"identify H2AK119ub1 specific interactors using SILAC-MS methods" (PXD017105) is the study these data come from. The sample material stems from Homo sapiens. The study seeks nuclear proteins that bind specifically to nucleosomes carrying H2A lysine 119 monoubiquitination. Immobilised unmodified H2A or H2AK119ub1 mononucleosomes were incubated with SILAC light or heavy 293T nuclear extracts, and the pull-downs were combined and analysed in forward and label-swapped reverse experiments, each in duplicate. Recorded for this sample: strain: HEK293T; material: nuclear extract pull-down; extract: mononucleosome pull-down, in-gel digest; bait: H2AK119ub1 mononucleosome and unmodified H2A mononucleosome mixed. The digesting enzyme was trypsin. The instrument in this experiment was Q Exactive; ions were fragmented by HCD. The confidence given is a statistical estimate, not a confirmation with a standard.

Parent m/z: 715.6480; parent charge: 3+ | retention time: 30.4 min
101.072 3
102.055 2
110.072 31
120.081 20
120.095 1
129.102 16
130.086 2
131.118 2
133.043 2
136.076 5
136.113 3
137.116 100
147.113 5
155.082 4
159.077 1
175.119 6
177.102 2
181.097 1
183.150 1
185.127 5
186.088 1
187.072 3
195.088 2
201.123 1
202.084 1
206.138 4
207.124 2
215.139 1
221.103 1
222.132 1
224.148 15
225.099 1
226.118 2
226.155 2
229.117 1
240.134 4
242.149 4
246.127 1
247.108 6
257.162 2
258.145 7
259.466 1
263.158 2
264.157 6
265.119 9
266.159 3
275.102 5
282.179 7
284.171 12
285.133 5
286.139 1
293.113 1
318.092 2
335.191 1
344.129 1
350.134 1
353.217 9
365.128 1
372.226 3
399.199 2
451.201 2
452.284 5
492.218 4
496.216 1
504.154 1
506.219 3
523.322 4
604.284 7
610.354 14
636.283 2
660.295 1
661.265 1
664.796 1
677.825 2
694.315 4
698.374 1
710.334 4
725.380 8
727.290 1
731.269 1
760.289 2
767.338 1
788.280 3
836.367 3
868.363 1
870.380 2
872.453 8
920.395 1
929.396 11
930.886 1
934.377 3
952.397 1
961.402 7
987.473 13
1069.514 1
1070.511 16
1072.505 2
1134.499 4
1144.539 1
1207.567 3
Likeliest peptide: SK[Label:13C(6)15N(2)]GESDDFHM[Oxidation]DFDSAVAPR[Label:13C(6)15N(4)] (secure)
Mods: a heavy SILAC label on K2, oxidation on M10 and a heavy SILAC label on R19; Chemical formula: C77[13C]12H131N19[15N]6O34S; Precursor mass error: -0.6 ppm; Matched intensity: 45%; Cleavages seen: 15 of 18; From protein: DNA topoisomerase 2-alpha (TOP2A, P11388); Protein positions: 1491-1509; Organism: Homo sapiens
Labelled peaks: 185.127 -> y1, 282.179 -> y2, 353.217 -> y3, 452.284 -> y4, 523.322 -> y5, 610.354 -> y6, 725.380 -> y7, 872.453 -> y8, 987.473 -> y9, 1134.499 -> y10, 636.283 -> y11^2, 767.338 -> y13^2, 868.363 -> y15^2, 961.402 -> y17^2, 224.148 -> b2, 727.290 -> b7, 506.219 -> b9^2, 1070.511 -> y10-CH4SO, 1207.567 -> y11-CH4SO, 836.367 -> y15-CH4SO^2, 929.396 -> y17-CH4SO^2, 952.397 -> y17-H2O^2, 206.138 -> b2-H2O, 207.124 -> b2-NH3, 263.158 -> b3-H2O, 694.315 -> prec-CH4SO^3, 240.134 -> int. SAV-H2O, 242.149 -> int. AVA, 258.145 -> int. SAV, 318.092 -> int. SDD, 350.134 -> int. FDS, 102.055 -> imm. E, 110.072 -> imm. H, 120.081 -> imm. F